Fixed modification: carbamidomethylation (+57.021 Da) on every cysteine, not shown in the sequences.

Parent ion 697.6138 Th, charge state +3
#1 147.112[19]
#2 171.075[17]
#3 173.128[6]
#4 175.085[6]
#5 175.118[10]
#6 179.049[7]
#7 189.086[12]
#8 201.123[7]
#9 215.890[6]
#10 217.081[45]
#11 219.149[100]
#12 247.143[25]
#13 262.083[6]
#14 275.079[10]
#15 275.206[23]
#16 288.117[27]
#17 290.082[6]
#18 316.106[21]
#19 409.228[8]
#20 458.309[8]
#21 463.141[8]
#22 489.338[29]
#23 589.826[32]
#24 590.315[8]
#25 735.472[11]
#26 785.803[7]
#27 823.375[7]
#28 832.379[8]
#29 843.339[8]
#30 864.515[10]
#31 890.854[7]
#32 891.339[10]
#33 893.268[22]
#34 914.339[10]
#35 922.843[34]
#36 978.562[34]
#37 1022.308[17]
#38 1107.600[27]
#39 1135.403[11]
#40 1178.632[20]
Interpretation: FVCNSGYKIEGDEEM(ox)HC (very strong)
PTMs: oxidation on M15 | Molecular formula: C86H127N23O32S3 | Calculated mass: 2089.8180 Da | Precursor error: +0.8 ppm | Share of listed intensity explained: 38% | Protein match: Complement factor H (CFH, P08603) | Location: 176-192 | Taxon: Homo sapiens | Precursor neutral mass: 2089.820 Da | Specificity: one end was not made by the enzyme | Order not shown by the fragments: F1-V2, C3-N4, S5-K8, G11-E14
Fragment assignments:
#1 147.112[19] (none)
#2 171.075[17] (none)
#3 173.128[6] (none)
#4 175.085[6] (none)
#5 175.118[10] (none)
#6 179.049[7] (y1)
#7 189.086[12] (none)
#8 201.123[7] (none)
#9 215.890[6] (none)
#10 217.081[45] (none)
#11 219.149[100] (a2)
#12 247.143[25] (b2)
#13 262.083[6] (none)
#14 275.079[10] (none)
#15 275.206[23] (none)
#16 288.117[27] (none)
#17 290.082[6] (none)
#18 316.106[21] (y2)
#19 409.228[8] (none)
#20 458.309[8] (none)
#21 463.141[8] (y3)
#22 489.338[29] (none)
#23 589.826[32] (none)
#24 590.315[8] (none)
#25 735.472[11] (none)
#26 785.803[7] (y13 2+)
#27 823.375[7] (none)
#28 832.379[8] (none)
#29 843.339[8] (none)
#30 864.515[10] (none)
#31 890.854[7] (none)
#32 891.339[10] (none)
#33 893.268[22] (y7)
#34 914.339[10] (y15-NH3 2+)
#35 922.843[34] (y15 2+)
#36 978.562[34] (none)
#37 1022.308[17] (y8)
#38 1107.600[27] (none)
#39 1135.403[11] (y9)
#40 1178.632[20] (none)

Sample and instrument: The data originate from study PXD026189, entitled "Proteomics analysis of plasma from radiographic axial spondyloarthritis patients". Biological source: Homo sapiens. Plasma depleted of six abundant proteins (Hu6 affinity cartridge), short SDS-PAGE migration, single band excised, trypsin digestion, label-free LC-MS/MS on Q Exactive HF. Recorded for this sample: material: depleted plasma; treatment: adalimumab; clinical group: axial spondyloarthritis, non-responder. The proteins had been digested by trypsin. Spectrometer: Q Exactive HF.